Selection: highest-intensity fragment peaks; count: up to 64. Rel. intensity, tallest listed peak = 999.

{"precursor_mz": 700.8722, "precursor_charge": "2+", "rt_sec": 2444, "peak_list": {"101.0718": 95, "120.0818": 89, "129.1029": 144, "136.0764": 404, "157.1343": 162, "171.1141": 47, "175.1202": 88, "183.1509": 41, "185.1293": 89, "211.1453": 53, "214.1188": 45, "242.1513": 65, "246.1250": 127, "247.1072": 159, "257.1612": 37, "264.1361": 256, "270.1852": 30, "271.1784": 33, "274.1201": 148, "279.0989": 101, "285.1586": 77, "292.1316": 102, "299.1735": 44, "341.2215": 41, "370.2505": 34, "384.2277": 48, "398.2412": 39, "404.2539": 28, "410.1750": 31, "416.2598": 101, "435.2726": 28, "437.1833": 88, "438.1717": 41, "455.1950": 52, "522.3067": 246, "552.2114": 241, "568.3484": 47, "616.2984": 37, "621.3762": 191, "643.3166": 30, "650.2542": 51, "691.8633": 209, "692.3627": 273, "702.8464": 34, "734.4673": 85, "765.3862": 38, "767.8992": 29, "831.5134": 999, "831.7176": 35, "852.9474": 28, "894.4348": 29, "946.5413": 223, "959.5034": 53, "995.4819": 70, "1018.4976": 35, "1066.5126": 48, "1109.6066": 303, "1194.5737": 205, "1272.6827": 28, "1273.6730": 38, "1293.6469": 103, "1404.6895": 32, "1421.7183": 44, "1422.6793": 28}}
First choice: QYYDPLVSFLR 0.99
PTMs: none; Precursor error: +11.6 ppm; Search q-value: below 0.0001; From protein: AAA-ATPase-like protein (DEACI_1852, A0A8S0W7W1); Protein positions: 197-207; Precursor neutral mass: 1399.730 Da
Identified fragments: 101.0718: a1 | 120.0818: immonium F | 136.0764: immonium Y | 175.1202: y1 | 183.1509: int. PL-CO | 211.1453: int. PL | 264.1361: a2 | 271.1784: y2-NH3 | 274.1201: b2-H2O | 279.0989: int. YD | 292.1316: b2 | 416.2598: y7 2+ | 435.2726: y3 | 437.1833: b3-H2O | 438.1717: b3-NH3 | 455.1950: b3 | 522.3067: y4 | 552.2114: b4-H2O | 621.3762: y5 | 650.2542: b5-NH3 | 691.8633: precursor-H2O 2+ | 692.3627: precursor-H2O 2+ isotope | 734.4673: y6 | 831.5134: y7 | 946.5413: y8 | 1109.6066: y9
Another precursor seems to contribute: LAGGVAVIQVGAATETEMKEK (3+), giving 185.1293: b2 | 242.1513: b3 | 299.1735: b4 | 398.2412: b5 | 404.2539: y3 | 568.3484: b7 | 765.3862: y6 | 894.4348: y7 | 995.4819: y8 | 1066.5126: y9 | 1194.5737: y11 | 1293.6469: y12

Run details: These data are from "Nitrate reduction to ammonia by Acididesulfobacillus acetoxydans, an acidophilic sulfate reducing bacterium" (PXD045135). Material from Acididesulfobacillus acetoxydans was analysed. The sample: strain: DSM 29876; material: cells; medium: anoxic basal medium with glycerol and yeast extract; time: mid-exponential phase; treatment: nitrate as electron acceptor (20 mM nitrate). Proteolysis: trypsin. The instrument in this experiment was Orbitrap Exploris 480; ions were fragmented by HCD.